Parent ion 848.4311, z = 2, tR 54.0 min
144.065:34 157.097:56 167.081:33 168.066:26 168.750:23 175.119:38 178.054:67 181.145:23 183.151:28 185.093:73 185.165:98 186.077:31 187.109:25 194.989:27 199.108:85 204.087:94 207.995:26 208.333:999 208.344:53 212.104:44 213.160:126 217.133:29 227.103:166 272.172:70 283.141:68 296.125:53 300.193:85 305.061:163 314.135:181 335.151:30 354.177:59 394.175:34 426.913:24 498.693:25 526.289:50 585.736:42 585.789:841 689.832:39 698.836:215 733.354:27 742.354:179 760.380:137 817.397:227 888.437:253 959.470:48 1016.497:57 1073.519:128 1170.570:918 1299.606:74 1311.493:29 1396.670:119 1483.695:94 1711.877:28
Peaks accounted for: 175.119 -> y1; 335.151 -> y2; 760.380 -> y6; 817.397 -> y7; 888.437 -> y8; 959.470 -> y9; 1016.497 -> y10; 1073.519 -> y11; 1170.570 -> y12; 585.789 -> y12²⁺; 1299.606 -> y13; 1396.670 -> y14; 698.836 -> y14²⁺; 1483.695 -> y15; 742.354 -> y15²⁺; 213.160 -> b2; 300.193 -> b3; 526.289 -> b5; 689.832 -> y14-H2O²⁺; 733.354 -> y15-H2O²⁺; 185.165 -> a2; 157.097 -> int(SP-CO); 167.081 -> int(SP-H2O); 185.093 -> int(SP); 187.109 -> int(VS); 199.108 -> int(PE-CO); 212.104 -> int(PN); 227.103 -> int(PE); 283.141 -> int(PGGA); 296.125 -> int(SPE-H2O); 314.135 -> int(SPE); 354.177 -> int(PGGAA)
First choice: IVSPEPGGAAGPNLTC[+57.0215]R
Assignment confidence: 0.99
Close rivals: none
Organism: Mus musculus
Neutral mass: 1694.848 Da
Order taken from the database: I1-V2, P12-T15

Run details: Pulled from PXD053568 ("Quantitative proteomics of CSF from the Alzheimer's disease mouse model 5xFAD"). The sample is from Mus musculus. The sample: material: cerebrospinal fluid. Enzymatic digestion was performed using trypsin. MS/MS on Q Exactive HF, fragmentation by HCD.